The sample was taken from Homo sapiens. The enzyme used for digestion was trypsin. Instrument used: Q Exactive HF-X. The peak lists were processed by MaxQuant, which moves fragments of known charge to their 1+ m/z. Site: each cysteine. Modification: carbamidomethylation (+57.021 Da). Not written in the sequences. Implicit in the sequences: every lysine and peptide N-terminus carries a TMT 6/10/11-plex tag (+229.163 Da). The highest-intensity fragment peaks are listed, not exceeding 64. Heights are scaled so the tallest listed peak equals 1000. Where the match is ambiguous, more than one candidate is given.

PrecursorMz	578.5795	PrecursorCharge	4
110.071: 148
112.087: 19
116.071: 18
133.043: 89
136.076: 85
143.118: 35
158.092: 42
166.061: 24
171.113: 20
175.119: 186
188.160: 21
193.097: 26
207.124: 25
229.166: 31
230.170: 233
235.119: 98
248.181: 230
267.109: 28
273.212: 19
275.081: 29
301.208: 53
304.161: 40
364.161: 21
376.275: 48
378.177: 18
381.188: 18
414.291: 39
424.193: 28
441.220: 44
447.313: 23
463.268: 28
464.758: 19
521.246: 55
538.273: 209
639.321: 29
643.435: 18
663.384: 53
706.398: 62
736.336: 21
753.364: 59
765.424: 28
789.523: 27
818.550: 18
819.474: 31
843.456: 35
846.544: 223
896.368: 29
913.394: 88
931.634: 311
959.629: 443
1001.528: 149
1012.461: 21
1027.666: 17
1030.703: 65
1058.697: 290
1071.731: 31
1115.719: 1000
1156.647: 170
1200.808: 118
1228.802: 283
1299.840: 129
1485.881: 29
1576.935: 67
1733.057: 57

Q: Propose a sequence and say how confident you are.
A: KTTGLVGLAVCNTPHER, 99%

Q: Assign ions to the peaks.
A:
110.071 → H immonium
112.087 → R-NH3 immonium
133.043 → C(cam) immonium
143.118 → internal GL-CO
158.092 → y1-NH3
171.113 → internal GL
175.119 → y1
207.124 → internal PH-CO
230.170 → intact tag
235.119 → internal PH
267.109 → internal HE
275.081 → internal CN
304.161 → y2
364.161 → internal PHE
424.193 → y3-NH3
441.220 → y3
521.246 → y4-NH3
538.273 → y4
639.321 → y5
736.336 → y6-NH3
753.364 → y6
789.523 → b3
818.550 → a4
846.544 → b4
896.368 → y7-NH3
913.394 → y7
931.634 → a5
959.629 → b5
1012.461 → y8
1030.703 → a6
1058.697 → b6
1115.719 → b7
1200.808 → a8
1228.802 → b8
1299.840 → b9

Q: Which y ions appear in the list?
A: y1, y2, y3, y4, y5, y6, y7 and y8.

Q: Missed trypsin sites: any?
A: Number missed: 1, directly after K1.